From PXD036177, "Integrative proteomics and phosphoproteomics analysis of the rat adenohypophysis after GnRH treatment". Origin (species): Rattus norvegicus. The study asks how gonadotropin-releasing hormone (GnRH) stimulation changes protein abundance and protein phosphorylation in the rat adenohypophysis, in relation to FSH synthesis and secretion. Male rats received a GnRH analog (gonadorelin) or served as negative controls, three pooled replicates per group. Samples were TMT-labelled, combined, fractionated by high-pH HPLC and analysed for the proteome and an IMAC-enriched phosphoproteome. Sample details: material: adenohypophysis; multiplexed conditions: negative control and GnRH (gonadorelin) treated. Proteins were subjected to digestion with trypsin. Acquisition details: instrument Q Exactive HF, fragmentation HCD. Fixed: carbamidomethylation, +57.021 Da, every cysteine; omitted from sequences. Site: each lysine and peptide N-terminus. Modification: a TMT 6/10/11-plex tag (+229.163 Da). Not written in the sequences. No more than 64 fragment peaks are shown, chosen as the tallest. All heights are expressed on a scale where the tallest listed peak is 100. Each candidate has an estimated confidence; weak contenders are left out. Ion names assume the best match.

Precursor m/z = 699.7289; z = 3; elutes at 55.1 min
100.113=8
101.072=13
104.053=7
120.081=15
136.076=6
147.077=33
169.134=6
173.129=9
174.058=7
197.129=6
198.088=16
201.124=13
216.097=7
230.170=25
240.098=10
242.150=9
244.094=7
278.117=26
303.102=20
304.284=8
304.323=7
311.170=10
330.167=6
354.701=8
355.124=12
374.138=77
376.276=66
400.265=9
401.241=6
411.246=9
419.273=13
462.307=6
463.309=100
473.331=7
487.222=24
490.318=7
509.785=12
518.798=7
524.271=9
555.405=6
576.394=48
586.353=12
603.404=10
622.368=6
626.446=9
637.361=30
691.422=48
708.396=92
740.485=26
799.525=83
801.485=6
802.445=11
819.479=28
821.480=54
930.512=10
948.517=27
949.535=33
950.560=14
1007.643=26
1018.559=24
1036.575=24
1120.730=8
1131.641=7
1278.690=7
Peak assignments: 463.309 = y2, 708.396 = b4, 376.276 = y1, 821.480 = b5, 576.394 = y3, 691.422 = y4, 949.535 = b6, 637.361 = b3, 819.479 = y5, 948.517 = y6, 230.170 = cleaved tag, 1018.559 = b7-18, 1036.575 = b7, 198.088 = internal-QS-18, 201.124 = internal-SL, 101.072 = Imm-Q, 802.445 = y5-17, 930.512 = y6-18, 524.271 = b2, 242.150 = internal-LQ, 173.129 = internal-SL-28, 216.097 = internal-QS, 1278.690 = b9, 104.053 = Imm-M, 244.094 = internal-QD, 1131.641 = b8-18, 136.076 = Imm-Y, 330.167 = internal-SLE, 401.241 = y5-18(2+)
Call: MYLALQSLEQDLSK - confident, 99%
Modified residues: only the fixed ones; Chemical formula: C88[13C]8H159N19[15N]2O28S; Theoretical neutral mass: 2096.1593 Da; Precursor error: +2.6 ppm; Backbone bonds with an ion: 12 of 13; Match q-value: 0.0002; Protein match: Mediator of RNA polymerase II transcription subunit 1 (Med1, D3ZRN2); Position in protein: 174-187; Protein's organism: Rattus norvegicus; Measured neutral mass: 2096.165 Da